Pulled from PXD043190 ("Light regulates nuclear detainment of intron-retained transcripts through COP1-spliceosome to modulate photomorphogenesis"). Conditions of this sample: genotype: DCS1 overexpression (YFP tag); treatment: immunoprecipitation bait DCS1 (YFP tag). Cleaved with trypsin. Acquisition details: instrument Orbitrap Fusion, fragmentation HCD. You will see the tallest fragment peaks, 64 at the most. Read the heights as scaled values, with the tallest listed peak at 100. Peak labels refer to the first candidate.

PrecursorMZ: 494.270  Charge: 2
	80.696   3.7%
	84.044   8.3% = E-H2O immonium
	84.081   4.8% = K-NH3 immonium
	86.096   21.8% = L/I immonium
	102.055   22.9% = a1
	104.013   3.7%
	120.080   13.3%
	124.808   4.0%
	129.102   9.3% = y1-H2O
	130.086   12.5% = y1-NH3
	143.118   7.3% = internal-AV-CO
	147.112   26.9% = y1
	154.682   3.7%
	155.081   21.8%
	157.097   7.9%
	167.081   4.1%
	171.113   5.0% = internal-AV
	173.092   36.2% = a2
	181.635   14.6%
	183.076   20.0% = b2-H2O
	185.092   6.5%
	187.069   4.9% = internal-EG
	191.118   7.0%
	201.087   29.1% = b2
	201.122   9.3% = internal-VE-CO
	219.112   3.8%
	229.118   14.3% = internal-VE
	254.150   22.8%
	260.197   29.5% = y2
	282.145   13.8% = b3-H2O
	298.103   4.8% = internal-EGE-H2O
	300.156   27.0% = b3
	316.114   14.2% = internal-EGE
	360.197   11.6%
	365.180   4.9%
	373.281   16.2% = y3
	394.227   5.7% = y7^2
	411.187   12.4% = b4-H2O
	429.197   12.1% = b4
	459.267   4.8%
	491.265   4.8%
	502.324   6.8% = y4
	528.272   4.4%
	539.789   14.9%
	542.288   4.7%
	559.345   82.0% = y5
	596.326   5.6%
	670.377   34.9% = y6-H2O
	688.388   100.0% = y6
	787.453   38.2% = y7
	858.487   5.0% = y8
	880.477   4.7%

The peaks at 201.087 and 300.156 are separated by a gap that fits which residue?
A difference of 99.069 is observed; it matches valine (V), residue mass 99.068.

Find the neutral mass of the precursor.
Subtract 1.00728 from the m/z and multiply the result by 2: 986.525 Da.

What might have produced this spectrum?
EAVEGELLK - 99%

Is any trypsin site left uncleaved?
Zero missed sites.

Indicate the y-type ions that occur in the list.
y1, y2, y3, y4, y5, y6, y7 and y8.